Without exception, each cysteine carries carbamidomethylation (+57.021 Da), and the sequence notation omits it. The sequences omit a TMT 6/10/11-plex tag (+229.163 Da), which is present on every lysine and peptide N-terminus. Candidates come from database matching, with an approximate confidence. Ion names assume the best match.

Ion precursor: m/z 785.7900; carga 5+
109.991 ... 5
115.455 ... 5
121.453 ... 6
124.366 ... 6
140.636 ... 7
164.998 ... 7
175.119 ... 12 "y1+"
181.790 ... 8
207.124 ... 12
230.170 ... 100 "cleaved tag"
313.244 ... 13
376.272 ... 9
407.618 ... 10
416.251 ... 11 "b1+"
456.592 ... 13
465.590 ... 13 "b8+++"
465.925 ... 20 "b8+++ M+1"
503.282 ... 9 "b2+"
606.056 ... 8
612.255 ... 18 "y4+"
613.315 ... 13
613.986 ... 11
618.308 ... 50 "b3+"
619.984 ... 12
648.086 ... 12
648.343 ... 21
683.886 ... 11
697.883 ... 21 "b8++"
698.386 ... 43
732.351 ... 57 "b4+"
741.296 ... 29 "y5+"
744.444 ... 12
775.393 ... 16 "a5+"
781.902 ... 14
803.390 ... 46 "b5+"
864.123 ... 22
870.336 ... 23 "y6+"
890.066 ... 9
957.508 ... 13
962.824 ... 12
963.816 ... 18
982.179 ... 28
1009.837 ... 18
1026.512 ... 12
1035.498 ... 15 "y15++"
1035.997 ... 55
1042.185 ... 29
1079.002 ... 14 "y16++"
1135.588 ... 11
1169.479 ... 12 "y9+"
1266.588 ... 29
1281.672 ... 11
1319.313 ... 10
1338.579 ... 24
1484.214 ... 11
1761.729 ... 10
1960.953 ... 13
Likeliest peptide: WSDNAPHKPNYSPDKYPAEGLEENYCR
Reliability: 99%
Modifications: only the fixed ones | Precursor mass error: -0.2 ppm | Protein match: Plasminogen (PLG, A0ABI7ZLQ3) | Position in protein: 127-153 | Residues whose order the peaks leave open: P6-K8, P9-Y11, P13-A18, E19-L21, N24-C26

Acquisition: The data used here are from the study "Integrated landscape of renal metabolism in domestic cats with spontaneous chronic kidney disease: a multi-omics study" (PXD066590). Sample: Felis catus. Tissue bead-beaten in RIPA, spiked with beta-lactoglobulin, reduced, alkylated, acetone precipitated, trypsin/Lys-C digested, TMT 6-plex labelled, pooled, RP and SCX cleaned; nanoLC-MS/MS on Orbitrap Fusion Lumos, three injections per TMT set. Experimental condition: material: kidney medulla. Proteins were subjected to digestion with trypsin. Mass spectrometer used: Orbitrap Fusion Lumos.